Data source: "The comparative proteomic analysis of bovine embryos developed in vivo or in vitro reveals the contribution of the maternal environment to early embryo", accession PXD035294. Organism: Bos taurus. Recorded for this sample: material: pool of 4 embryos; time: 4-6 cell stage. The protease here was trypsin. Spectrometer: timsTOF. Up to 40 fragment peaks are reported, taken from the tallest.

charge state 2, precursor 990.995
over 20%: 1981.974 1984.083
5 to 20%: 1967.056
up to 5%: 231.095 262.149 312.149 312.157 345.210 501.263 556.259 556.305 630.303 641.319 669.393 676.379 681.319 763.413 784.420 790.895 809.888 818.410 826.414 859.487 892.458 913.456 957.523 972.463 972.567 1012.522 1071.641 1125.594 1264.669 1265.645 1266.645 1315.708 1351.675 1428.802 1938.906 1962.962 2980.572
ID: ESLAQTSSAITESLMGISR (probable, 90%)
Theoretical neutral mass: 1979.9834 Da | Explained intensity: 10% | Cleavages seen: 8 of 18 | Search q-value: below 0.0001 | Protein match: BCL2 interacting protein 1 (BNIP1, A0ABI0NZA1) | Residues: 129-147 | Precursor neutral mass: 1979.975 Da
Peak labels: {"630.303": "b6", "763.413": "y7", "676.379": "y6", "790.895": "y15^2", "312.157": "b3-H2O", "892.458": "y8", "1351.675": "y13", "1264.669": "y12", "262.149": "y2", "826.414": "y16^2"}